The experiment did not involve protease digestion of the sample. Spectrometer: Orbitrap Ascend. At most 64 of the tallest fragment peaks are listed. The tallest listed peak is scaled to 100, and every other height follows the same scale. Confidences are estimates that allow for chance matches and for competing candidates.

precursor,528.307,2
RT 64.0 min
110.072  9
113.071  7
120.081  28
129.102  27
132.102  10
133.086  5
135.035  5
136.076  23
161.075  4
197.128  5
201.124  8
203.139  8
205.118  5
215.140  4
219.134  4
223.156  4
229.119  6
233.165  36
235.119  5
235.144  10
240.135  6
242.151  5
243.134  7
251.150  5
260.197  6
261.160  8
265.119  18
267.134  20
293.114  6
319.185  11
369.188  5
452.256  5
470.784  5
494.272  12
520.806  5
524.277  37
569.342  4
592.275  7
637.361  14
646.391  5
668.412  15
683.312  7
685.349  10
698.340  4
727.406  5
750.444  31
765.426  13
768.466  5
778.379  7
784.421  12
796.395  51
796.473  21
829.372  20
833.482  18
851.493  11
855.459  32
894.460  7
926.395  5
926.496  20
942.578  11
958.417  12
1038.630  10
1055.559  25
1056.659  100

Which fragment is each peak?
[(205.118, "y2 +SV"), (768.466, "y7"), (524.277, "b4"), (637.361, "b5 +I"), (319.185, "b5++"), (750.444, "b6 +L"), (851.493, "b7 +T"), (833.482, "b7-H2O"), (110.072, "immonium H")]

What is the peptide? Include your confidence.
RMVHILTSV
Confidence: 0.98

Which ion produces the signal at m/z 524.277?
The peak at m/z 524.277 is assigned to b4, which represents the first 4 residues (RMVH), charge 1+.

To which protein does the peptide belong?
Ataxin-2 (ATXN2, Q99700), residues 267 to 275.